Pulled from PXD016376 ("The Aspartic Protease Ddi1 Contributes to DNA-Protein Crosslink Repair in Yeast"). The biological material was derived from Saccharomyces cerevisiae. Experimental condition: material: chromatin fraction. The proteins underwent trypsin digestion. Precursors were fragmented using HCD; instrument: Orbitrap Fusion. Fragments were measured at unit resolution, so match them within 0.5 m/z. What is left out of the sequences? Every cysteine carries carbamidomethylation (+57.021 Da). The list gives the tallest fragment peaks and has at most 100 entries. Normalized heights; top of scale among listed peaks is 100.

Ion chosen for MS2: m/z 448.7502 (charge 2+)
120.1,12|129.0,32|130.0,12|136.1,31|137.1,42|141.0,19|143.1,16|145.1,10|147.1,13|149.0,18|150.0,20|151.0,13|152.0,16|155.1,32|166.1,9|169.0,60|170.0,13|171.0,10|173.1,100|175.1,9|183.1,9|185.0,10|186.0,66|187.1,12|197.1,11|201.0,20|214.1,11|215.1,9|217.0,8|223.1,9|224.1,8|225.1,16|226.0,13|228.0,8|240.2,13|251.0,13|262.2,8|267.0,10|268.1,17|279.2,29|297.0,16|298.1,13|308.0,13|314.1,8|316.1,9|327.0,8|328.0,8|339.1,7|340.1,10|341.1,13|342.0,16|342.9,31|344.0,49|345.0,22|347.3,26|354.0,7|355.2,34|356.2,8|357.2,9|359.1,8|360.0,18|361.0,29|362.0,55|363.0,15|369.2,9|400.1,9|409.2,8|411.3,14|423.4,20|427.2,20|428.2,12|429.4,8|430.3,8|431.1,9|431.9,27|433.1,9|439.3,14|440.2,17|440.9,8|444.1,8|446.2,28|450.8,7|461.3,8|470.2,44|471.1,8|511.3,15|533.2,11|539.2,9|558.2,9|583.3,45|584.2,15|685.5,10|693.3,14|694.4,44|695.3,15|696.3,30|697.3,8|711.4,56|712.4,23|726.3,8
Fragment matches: 155.1 y1, 268.1 y2, 355.2 y3, 470.2 y4, 583.3 y5, 711.4 y6, 186.0 b2, 314.1 b3, 427.2 b4, 137.1 y1-H2O, 169.0 b2-NH3, 297.0 b3-NH3, 409.2 b4-H2O, 471.1 y4 iso1, 584.2 y5 iso1, 712.4 y6 iso1
Sequence: GQQIDSLK[+8.0142]
Estimated confidence: 0.99
Not ruled out: none
Elemental formula: C31[13C]6H65N9[15N]2O14 | Intensity explained: 27% | Organism: Saccharomyces cerevisiae | Precursor neutral mass: 895.486 Da